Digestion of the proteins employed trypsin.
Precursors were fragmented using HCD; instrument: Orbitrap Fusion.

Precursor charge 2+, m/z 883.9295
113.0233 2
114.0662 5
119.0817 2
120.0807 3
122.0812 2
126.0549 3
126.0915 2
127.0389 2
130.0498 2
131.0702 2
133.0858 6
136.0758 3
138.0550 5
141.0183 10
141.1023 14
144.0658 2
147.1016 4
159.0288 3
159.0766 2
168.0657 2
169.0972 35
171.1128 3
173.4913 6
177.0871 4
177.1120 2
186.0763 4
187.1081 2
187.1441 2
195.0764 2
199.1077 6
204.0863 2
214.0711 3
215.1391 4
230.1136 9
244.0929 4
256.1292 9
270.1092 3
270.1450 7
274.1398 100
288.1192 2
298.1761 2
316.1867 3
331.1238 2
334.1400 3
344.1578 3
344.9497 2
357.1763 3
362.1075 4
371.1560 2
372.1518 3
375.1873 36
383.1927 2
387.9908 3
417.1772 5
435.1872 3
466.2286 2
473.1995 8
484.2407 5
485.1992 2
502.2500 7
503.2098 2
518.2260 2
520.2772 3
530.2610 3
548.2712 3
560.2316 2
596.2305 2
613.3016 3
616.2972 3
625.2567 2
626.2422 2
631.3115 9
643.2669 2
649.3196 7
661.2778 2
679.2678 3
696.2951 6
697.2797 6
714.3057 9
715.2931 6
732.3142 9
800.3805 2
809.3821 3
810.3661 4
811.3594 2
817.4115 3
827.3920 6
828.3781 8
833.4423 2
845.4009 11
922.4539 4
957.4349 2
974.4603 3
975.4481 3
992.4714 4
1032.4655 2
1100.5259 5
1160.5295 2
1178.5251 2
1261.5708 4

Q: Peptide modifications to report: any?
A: No, none to report.

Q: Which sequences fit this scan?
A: TQNESTAIFGETITPAS (prob. 99%)

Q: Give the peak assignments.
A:
274.1398 → y3
375.1873 → y4
169.0972 → internal PA
141.1023 → internal PA-CO
845.4009 → b8
230.1136 → b2
256.1292 → y3-H2O
714.3057 → b7-H2O
732.3142 → b7
473.1995 → b4
828.3781 → b8-NH3
270.1450 → internal TPA
199.1077 → internal TP
715.2931 → b7-NH3
827.3920 → b8-H2O
992.4714 → b9
177.0871 → y2
244.0929 → internal NE
1261.5708 → b12-H2O
922.4539 → y9
215.1391 → internal TI
975.4481 → b9-NH3
344.1578 → b3
171.1128 → internal TP-CO
974.4603 → b9-H2O
435.1872 → internal FGET
270.1092 → internal GET-H2O
316.1867 → internal TIT
372.1518 → internal QNE
334.1400 → internal FGE
120.0807 → immonium F
357.1763 → y4-H2O
288.1192 → internal GET
1032.4655 → b10-NH3
643.2669 → b6-H2O
1178.5251 → b11
661.2778 → b6
187.1441 → internal TI-CO
159.0766 → y2-H2O
560.2316 → b5
298.1761 → internal TIT-H2O
1160.5295 → b11-H2O
331.1238 → internal NES

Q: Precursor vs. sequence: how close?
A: +4.2 ppm, based on a calculated m/z of 883.9258.

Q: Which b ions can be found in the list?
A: b2, b3, b4, b5, b6, b7, b8, b9 and b11.